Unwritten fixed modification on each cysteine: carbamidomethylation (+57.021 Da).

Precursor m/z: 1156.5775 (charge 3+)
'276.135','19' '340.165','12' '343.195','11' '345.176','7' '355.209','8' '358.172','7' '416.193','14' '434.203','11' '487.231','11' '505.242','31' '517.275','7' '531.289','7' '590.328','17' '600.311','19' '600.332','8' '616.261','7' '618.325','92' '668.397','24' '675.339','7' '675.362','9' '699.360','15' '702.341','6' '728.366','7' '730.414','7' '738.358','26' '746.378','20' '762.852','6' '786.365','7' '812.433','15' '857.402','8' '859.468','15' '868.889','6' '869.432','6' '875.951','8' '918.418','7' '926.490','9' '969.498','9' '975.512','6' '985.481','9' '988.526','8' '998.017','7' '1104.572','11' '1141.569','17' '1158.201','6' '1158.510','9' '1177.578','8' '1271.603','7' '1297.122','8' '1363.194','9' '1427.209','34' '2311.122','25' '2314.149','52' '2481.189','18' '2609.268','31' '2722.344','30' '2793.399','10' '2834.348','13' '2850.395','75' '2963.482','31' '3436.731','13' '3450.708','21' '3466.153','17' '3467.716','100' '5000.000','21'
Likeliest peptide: FQSAAIGALQEASEAYLVSLFEDTNLCAIHAK (90%)
Modified residues: only the fixed ones
Molecular formula: C154H239N39O50S
Calculated mass: 3466.7079 Da
Mass error: +0.8 ppm
Matched intensity: 57%
Bonds covered: 13 of 31
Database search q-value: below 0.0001
Order not fixed by the main ion series: F1-Q2, S3-A4, E11-F21, E22-T24, C27-I29, H30-K32
Ion assignments: 276.135 is b2, 343.195 is int. SAAI, 355.209 is y3, 358.172 is int. QSAA, 416.193 is b4-H2O, 434.203 is b4, 487.231 is b5-H2O, 505.242 is b5, 590.328 is a6, 600.311 is b6-H2O, 618.325 is b6, 675.339 is b7, 699.360 is y6, 728.366 is b8-H2O, 746.378 is b8, 812.433 is y7, 859.468 is b9, 926.490 is y8, 1271.603 is y11, 2481.189 is y22, 2609.268 is y23, 2722.344 is y24, 2793.399 is y25, 2850.395 is y26, 2963.482 is y27, 3467.716 is prec

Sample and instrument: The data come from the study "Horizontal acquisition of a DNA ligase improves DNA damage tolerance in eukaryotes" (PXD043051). Origin (species): Adineta vaga. Digested with trypsin. The instrument was timsTOF Pro.